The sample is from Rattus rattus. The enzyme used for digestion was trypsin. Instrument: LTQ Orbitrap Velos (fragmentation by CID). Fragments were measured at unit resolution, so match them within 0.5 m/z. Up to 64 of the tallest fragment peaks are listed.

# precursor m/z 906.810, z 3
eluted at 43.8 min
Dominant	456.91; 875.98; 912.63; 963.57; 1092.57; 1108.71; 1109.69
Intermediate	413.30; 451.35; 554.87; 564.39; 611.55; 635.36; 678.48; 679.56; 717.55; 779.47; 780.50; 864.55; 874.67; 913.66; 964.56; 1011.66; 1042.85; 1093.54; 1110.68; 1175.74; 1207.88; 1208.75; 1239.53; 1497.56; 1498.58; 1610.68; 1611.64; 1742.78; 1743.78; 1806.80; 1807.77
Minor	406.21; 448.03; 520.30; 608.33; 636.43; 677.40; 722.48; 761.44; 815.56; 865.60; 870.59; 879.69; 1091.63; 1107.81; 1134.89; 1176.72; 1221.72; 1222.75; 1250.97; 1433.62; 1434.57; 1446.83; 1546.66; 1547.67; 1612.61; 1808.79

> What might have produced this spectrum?
(itraq8)-SQDSGIAEM(ox)EELPVPHNIK(itraq8), 99%

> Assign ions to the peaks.
mz,ion
451.35,y1
564.39,y2
678.48,y3
815.56,y4
912.63,y5
456.91,y5++
1011.66,y6
1108.71,y7
554.87,y7++
1221.72,y8
1042.85,y16++
520.30,b2
635.36,b3
722.48,b4
779.47,b5
963.57,b7
1092.57,b8
1239.53,b9
1497.56,b11
1610.68,b12
1806.80,b14
1134.89,b18++
761.44,b5-H2O
864.55,a6
611.55,y8++ or b9-H2O++
636.43,b3 isotope
679.56,y3 isotope
780.50,b5 isotope
913.66,y5 isotope
964.56,b7 isotope
1093.54,b8 isotope
1109.69,y7 isotope
1222.75,y8 isotope
1498.58,b11 isotope
1611.64,b12 isotope
1807.77,b14 isotope

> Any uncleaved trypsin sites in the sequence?
None were missed.

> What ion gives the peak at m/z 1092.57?
The ion observed at m/z 1092.57 is b8. It represents the first 8 residues (SQDSGIAE), charge 1+.

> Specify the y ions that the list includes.
y1, y2, y3, y4, y5, y6, y7, y8 and y16.

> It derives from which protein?
Phytanoyl-CoA hydroxylase-interacting protein-like (Phyhipl, Q6AYN4, Rattus norvegicus), residues 38 to 56 (other genes whose proteins hold it: 1).